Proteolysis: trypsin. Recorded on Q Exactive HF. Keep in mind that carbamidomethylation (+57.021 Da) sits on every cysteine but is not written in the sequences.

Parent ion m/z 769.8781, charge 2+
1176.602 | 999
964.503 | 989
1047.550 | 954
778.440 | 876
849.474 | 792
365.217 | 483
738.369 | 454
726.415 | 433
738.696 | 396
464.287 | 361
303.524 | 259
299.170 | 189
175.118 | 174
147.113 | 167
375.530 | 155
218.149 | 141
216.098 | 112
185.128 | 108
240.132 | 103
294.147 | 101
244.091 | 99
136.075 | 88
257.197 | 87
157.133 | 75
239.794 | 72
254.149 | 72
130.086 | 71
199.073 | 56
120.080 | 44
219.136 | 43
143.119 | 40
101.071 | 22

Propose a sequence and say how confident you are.
LANEM(+15.99)DASQVVFAK
Assignment confidence: high

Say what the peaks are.
101.071 (imm. Q), 120.080 (imm. F), 130.086 (y1-NH3), 147.113 (y1), 157.133 (a2), 185.128 (b2), 216.098 (int. SQ), 218.149 (y2), 244.091 (int. NE), 299.170 (b3), 365.217 (y3), 464.287 (y4), 778.440 (y7), 849.474 (y8), 964.503 (y9), 1047.550 (y10-CH4SO)

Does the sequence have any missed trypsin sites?
It has none.

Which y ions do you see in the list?
y1, y2, y3, y4, y7, y8 and y9.